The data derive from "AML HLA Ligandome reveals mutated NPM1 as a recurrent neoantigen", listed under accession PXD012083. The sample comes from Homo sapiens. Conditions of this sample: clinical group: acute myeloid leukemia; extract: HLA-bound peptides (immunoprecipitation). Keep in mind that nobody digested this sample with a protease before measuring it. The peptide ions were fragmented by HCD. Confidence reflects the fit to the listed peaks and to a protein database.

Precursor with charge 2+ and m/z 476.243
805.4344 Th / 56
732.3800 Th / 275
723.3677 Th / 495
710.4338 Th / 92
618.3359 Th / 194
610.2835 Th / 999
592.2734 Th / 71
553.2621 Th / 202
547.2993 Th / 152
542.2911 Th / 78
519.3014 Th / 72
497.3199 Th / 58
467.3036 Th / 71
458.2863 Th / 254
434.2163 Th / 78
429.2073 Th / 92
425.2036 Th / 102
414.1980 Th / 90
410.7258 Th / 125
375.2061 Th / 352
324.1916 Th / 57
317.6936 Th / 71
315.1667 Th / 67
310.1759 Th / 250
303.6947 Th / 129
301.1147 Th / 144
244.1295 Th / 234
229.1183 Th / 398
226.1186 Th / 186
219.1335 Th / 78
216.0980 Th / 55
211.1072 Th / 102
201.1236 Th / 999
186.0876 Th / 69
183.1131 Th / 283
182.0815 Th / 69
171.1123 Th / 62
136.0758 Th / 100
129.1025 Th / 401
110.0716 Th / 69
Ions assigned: y1 +Y at 182.0815 | y2 +K at 310.1759 | y3 +D at 425.2036 | y5 +GA at 553.2621 | y6 +G at 610.2835 | y7 +I at 723.3677 | b2 +EV at 229.1183 | y6-H2O at 592.2734 | b2-H2O at 211.1072 | b3-H2O at 324.1916 | a2 at 201.1236 | int(IG) at 171.1123 | int(GGA) at 186.0876 | int(DK) at 244.1295 | int(GGAD) at 301.1147 | int(ADK) at 315.1667 | imm. Y at 136.0758
First choice: EVIGGADKY
Probability: 99%
PTMs: none; Molecular formula: C42H66N10O15; Monoisotopic mass: 950.4709 Da; Bonds covered: 6 of 8; Source protein: Thymidine kinase, cytosolic (TK1, P04183); Organism: Homo sapiens; Neutral mass: 950.471 Da